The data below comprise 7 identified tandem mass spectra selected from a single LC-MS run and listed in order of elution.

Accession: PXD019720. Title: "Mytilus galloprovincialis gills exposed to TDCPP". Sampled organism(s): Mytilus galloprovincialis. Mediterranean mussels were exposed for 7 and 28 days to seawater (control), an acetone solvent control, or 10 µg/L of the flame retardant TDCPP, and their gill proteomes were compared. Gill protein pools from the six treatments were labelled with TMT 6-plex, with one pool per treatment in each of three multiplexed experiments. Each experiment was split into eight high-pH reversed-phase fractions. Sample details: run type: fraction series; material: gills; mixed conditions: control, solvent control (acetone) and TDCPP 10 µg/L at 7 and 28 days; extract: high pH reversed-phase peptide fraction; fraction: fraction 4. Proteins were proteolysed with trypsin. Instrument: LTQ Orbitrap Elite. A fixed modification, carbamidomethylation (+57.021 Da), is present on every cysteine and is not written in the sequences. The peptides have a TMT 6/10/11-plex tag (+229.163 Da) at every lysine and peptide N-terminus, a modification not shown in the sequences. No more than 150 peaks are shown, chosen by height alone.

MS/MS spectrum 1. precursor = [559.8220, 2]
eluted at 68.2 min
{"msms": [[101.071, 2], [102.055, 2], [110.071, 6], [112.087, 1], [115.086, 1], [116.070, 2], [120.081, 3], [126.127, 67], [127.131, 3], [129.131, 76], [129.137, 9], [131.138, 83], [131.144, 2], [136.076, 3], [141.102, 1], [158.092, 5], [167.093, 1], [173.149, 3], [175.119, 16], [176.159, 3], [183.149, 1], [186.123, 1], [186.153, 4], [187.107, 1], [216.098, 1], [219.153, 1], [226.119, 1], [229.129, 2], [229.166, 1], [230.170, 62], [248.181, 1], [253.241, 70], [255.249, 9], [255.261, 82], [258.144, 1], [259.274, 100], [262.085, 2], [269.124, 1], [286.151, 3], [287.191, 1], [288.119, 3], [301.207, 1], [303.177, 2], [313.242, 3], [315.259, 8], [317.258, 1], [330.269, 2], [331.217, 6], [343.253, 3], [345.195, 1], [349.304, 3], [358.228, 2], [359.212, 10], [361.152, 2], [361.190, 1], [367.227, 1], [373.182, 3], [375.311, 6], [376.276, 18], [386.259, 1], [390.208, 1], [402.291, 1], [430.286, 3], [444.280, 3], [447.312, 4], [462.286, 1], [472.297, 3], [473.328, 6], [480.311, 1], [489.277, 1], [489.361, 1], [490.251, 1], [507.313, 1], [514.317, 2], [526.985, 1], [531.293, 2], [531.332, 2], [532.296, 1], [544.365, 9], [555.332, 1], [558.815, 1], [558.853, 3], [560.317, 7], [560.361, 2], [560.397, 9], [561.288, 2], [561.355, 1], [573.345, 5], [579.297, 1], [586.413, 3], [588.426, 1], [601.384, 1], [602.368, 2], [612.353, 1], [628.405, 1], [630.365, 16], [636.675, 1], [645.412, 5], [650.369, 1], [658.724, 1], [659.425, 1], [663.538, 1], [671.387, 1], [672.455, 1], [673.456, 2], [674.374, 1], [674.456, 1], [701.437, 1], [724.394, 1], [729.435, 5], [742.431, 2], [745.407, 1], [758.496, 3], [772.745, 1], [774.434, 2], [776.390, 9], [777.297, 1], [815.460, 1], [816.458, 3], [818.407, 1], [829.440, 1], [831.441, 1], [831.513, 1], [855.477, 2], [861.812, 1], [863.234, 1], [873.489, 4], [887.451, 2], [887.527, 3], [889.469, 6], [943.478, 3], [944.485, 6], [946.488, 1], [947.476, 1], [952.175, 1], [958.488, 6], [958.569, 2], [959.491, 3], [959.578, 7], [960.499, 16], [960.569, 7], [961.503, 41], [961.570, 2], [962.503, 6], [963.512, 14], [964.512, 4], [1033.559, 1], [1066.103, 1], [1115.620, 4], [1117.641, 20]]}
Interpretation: LSEAVSGAR
Match probability: 0.90
Calculated monoisotopic mass: 1117.6294 Da; Precursor error: +0.0 ppm; Bond coverage: 7 of 8; Precursor neutral mass: 1117.629 Da; Order not fixed by the main ion series: E3-A4
Explained peaks:
mz,ion
175.119,y1
303.177,y3
390.208,y4
489.277,y5
776.390,y8
343.253,b1
430.286,b2
630.365,b4
729.435,b5
816.458,b6
873.489,b7
158.092,y1-17
229.129,y2-17
286.151,y3-17
373.182,y4-17
612.353,b4-18
855.477,b7-18
315.259,a1
402.291,a2
531.332,a3
602.368,a4
701.437,a5
102.055,imm. E
112.087,imm. R-17
230.170,whole tag
126.127,reporter ion
127.131,reporter ion
129.131,reporter ion
129.137,reporter ion
131.138,reporter ion
131.144,reporter ion

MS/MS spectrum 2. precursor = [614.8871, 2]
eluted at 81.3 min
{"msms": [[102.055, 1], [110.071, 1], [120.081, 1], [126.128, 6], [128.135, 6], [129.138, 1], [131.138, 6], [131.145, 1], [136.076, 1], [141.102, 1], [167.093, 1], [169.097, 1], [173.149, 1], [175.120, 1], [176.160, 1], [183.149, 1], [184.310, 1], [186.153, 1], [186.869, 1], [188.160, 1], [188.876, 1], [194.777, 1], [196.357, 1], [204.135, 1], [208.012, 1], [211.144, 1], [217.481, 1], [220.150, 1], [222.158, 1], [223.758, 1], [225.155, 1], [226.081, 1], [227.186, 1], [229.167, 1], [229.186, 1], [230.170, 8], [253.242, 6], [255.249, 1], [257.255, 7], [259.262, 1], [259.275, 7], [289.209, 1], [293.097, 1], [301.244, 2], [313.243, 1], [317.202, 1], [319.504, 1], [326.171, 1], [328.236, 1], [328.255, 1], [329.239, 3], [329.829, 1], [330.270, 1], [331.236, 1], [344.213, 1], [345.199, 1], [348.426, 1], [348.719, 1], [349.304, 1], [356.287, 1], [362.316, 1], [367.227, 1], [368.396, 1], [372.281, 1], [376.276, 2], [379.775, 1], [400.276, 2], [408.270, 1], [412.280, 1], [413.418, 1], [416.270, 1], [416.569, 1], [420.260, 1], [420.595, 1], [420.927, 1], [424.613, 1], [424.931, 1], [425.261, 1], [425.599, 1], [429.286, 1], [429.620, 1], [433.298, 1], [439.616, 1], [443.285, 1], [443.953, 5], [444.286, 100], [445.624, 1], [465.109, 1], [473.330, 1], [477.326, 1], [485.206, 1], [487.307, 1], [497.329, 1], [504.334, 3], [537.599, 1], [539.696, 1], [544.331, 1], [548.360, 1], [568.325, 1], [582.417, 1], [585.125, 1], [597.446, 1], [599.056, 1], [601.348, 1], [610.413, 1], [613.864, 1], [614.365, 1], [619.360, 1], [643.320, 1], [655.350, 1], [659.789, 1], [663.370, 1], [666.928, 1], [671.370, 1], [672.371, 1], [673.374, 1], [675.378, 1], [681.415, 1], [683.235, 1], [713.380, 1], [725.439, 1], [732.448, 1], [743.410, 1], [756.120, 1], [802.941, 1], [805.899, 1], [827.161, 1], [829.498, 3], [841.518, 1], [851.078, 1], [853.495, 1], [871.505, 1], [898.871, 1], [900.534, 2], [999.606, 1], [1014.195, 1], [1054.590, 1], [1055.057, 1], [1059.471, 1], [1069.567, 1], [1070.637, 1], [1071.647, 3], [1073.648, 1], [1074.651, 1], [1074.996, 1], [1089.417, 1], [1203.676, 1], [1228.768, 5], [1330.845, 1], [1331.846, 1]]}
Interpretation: VAPIDQK
Match probability: 0.90
Calculated monoisotopic mass: 1227.7593 Da; Precursor error: +0.3 ppm; Bond coverage: 6 of 6; Precursor neutral mass: 1227.760 Da; Order not fixed by the main ion series: none
Explained peaks:
mz,ion
376.276,y1
504.334,y2
619.360,y3
732.448,y4
829.498,y5
900.534,y6
329.239,b1
400.276,b2
497.329,b3
610.413,b4
725.439,b5
853.495,b6
487.307,y2-17
601.348,y3-18
301.244,a1
372.281,a2
582.417,a4
1228.768,prec
230.170,whole tag
126.128,reporter ion
128.135,reporter ion
129.138,reporter ion
131.138,reporter ion
131.145,reporter ion

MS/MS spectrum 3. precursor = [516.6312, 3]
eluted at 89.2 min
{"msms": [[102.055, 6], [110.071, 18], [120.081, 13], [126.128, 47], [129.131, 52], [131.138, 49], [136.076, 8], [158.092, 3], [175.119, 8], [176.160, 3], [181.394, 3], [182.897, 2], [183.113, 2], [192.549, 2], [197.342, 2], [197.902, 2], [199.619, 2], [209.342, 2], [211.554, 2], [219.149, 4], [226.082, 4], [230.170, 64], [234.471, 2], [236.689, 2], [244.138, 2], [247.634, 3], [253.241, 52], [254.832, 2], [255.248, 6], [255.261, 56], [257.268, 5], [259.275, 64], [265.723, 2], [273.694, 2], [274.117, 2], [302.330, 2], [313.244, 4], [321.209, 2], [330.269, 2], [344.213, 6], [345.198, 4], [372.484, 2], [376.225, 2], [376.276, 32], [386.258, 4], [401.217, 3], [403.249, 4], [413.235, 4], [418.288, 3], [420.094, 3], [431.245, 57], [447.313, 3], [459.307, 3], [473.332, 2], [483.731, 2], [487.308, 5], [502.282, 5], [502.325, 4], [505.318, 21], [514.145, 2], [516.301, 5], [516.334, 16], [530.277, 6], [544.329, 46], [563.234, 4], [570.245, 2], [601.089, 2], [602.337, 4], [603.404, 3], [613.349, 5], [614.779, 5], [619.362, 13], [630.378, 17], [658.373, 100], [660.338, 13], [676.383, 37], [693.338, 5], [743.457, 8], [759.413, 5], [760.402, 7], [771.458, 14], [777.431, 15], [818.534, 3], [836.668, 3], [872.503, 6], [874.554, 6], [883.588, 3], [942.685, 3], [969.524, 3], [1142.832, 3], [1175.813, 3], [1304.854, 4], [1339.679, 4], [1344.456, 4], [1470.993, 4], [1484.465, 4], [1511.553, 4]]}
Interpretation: NSLNLTGNEK
Match probability: 0.99
Calculated monoisotopic mass: 1546.8721 Da; Precursor error: -0.2 ppm; Bond coverage: 9 of 9; Precursor neutral mass: 1546.872 Da; Order not fixed by the main ion series: none
Explained peaks:
mz,ion
376.276,y1
505.318,y2
619.362,y3
676.383,y4
777.431,y5
344.213,b1
431.245,b2
544.329,b3
658.373,b4
771.458,b5
872.503,b6
487.308,y2-18
602.337,y3-17
759.413,y5-18
760.402,y5-17
413.235,b2-18
403.249,a2
630.378,a4
743.457,a5
102.055,imm. E
230.170,whole tag
126.128,reporter ion
129.131,reporter ion
131.138,reporter ion

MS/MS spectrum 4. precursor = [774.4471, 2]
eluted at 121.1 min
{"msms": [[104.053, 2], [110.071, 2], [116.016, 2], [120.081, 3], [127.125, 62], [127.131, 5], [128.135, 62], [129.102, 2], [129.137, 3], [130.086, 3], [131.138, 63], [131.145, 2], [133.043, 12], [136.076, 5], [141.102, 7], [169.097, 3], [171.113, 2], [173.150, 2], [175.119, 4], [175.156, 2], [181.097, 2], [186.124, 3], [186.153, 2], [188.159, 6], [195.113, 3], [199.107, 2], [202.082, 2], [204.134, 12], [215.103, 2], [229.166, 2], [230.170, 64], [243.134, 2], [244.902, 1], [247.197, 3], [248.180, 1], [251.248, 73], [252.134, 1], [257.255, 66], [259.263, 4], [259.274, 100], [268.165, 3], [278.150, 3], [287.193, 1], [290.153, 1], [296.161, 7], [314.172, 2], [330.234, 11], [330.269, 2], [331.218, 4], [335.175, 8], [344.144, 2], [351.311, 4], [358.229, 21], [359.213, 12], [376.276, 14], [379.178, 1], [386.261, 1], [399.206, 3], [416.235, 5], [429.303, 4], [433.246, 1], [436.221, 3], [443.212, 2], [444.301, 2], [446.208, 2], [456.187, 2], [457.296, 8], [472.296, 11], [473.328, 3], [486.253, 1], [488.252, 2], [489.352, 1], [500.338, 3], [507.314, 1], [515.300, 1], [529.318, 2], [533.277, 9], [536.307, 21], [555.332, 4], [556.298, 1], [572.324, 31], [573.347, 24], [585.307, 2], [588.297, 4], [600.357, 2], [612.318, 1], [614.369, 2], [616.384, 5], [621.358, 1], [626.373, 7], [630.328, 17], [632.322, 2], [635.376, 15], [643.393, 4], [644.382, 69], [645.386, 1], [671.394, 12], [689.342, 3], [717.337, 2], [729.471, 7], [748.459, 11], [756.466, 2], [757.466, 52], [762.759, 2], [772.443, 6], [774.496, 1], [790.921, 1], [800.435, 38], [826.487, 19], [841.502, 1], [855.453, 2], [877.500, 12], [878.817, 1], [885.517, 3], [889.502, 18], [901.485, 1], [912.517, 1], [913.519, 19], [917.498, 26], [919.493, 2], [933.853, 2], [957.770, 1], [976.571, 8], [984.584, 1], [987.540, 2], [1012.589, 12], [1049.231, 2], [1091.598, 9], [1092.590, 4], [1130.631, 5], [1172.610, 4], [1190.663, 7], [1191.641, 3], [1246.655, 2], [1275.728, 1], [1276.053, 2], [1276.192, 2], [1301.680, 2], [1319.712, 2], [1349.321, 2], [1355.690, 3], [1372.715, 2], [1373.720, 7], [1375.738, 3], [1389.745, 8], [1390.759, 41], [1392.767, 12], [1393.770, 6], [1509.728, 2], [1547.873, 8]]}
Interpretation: QVDVELVCK
Match probability: 0.99
Calculated monoisotopic mass: 1546.8795 Da; Precursor error: +0.1 ppm; Bond coverage: 8 of 8; Precursor neutral mass: 1546.880 Da; Order not fixed by the main ion series: none
Explained peaks:
mz,ion
376.276,y1
536.307,y2
635.376,y3
748.459,y4
877.500,y5
976.571,y6
1091.598,y7
1190.663,y8
358.229,b1
457.296,b2
572.324,b3
671.394,b4
800.435,b5
913.519,b6
1012.589,b7
1172.610,b8
330.234,a1
429.303,a2
643.393,a4
772.443,a5
314.172,internal VDV
344.144,internal DVE
443.212,internal VDVE
133.043,imm. C(cam)
230.170,whole tag
127.125,reporter ion
127.131,reporter ion
128.135,reporter ion
129.137,reporter ion
131.138,reporter ion
131.145,reporter ion

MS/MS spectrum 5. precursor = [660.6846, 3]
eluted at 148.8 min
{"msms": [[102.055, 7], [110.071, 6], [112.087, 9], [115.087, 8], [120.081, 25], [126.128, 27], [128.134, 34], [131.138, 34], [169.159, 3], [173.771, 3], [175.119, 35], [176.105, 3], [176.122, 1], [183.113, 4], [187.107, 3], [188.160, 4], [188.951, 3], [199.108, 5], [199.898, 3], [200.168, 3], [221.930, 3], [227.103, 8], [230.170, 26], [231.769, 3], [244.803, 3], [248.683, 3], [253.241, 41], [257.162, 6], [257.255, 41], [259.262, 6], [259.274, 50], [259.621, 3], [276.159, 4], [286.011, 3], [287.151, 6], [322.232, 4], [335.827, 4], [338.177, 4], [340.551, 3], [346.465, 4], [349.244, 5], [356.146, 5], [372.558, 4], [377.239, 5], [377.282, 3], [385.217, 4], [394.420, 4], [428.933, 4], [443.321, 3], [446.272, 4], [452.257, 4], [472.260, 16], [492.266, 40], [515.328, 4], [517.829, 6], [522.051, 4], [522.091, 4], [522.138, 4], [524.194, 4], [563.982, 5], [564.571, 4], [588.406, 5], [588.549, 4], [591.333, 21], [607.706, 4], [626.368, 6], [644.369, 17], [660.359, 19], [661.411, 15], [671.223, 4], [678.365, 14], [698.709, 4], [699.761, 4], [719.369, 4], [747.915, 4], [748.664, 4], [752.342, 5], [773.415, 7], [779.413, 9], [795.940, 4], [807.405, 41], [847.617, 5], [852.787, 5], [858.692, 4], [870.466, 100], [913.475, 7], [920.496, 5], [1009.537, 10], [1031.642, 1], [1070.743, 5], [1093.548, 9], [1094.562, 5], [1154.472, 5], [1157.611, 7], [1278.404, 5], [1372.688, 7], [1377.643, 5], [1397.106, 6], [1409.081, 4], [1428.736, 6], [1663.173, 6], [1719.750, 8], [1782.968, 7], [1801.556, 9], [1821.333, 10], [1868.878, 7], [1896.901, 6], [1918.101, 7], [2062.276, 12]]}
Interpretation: FDVSEFRPEEIQVR
Match probability: 0.99
Calculated monoisotopic mass: 1979.0315 Da; Precursor error: +0.2 ppm; Bond coverage: 10 of 13; Precursor neutral mass: 1979.032 Da; Order not fixed by the main ion series: F6-R7, I11-V13
Explained peaks:
mz,ion
175.119,y1
515.328,y4
644.369,y5
773.415,y6
870.466,y7
377.239,b1
492.266,b2
591.333,b3
678.365,b4
807.405,b5
257.162,y2-17
385.217,y3-17
626.368,y5-18
1009.537,y8-17
1372.688,y11-17
1093.548,b7-17
349.244,a1
779.413,a5
356.146,internal PEE
102.055,imm. E
112.087,imm. R-17
120.081,imm. F
230.170,whole tag
126.128,reporter ion
128.134,reporter ion
131.138,reporter ion
176.122,y1 isotope

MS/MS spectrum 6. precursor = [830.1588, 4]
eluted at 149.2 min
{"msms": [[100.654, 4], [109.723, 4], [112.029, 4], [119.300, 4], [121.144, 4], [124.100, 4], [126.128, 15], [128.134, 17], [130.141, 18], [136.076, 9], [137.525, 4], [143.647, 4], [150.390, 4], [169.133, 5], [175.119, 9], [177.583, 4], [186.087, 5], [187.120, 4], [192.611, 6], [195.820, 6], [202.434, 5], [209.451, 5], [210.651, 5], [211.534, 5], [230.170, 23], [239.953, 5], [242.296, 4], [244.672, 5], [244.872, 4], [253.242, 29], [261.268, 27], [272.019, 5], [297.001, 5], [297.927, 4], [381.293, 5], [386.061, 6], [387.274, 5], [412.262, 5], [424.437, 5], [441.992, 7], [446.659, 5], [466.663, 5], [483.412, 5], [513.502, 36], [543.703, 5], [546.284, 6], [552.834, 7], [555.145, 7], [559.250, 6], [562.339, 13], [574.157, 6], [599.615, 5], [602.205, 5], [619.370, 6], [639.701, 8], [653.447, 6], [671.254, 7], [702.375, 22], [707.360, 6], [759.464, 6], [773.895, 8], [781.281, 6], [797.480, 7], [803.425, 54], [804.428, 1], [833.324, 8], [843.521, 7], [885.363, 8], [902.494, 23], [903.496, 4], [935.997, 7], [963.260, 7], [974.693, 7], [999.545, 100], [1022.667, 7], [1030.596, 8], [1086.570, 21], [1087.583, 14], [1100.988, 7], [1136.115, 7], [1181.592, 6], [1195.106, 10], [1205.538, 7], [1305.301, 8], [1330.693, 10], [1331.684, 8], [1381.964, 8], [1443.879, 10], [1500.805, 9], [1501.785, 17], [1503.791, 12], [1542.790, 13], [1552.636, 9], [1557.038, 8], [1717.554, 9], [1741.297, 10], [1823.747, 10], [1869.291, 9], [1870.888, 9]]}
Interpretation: RKGDDWYMYDDDNVSPVTAEDVLR
Match probability: 0.90
Calculated monoisotopic mass: 3316.6076 Da; Precursor error: -0.5 ppm; Bond coverage: 8 of 23; Precursor neutral mass: 3316.606 Da; Order not fixed by the main ion series: R1-D5, W6-V14, A19-D21, V22-L23
Explained peaks:
mz,ion
175.119,y1
387.274,y3
702.375,y6
803.425,y7
902.494,y8
999.545,y9
1086.570,y10
1030.596,b5
136.076,imm. Y
230.170,whole tag
126.128,reporter ion
128.134,reporter ion
130.141,reporter ion
804.428,y7 isotope
903.496,y8 isotope
1087.583,y10 isotope

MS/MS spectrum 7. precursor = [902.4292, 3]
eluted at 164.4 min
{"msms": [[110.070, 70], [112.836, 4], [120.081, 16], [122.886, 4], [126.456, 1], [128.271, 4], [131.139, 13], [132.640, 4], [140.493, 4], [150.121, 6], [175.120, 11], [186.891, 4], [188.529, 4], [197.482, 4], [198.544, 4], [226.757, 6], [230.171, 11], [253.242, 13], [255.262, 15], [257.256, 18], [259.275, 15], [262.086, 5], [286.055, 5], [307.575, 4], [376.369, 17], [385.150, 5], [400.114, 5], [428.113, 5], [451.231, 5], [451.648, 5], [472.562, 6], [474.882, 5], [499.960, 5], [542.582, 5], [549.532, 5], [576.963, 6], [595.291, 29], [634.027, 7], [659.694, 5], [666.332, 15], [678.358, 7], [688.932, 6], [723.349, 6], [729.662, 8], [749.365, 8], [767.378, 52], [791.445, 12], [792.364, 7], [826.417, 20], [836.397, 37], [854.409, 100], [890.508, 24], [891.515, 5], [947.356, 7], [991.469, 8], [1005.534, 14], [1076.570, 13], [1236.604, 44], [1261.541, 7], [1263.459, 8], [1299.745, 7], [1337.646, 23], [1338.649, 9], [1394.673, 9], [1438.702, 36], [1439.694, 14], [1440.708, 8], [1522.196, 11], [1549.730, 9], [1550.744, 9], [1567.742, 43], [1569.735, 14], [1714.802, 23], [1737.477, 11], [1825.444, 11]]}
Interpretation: SYDATSHFETTCADVIQVFER
Match probability: 0.99
Calculated monoisotopic mass: 2704.2642 Da; Precursor error: +0.6 ppm; Bond coverage: 16 of 20; Precursor neutral mass: 2704.266 Da; Order not fixed by the main ion series: S1-D3, Q17-V18, F19-E20
Explained peaks:
mz,ion
175.120,y1
451.231,y3
678.358,y5
791.445,y6
890.508,y7
1005.534,y8
1076.570,y9
1236.604,y10
1337.646,y11
1438.702,y12
1567.742,y13
1714.802,y14
595.291,b3
666.332,b4
767.378,b5
854.409,b6
991.469,b7
1549.730,y13-18
749.365,b5-18
836.397,b6-18
826.417,a6
262.086,internal TC
110.070,imm. H
120.081,imm. F
230.171,whole tag
131.139,reporter ion
891.515,y7 isotope
1338.649,y11 isotope
1439.694,y12 isotope
1440.708,y12 2nd isotope
1550.744,y13-18 isotope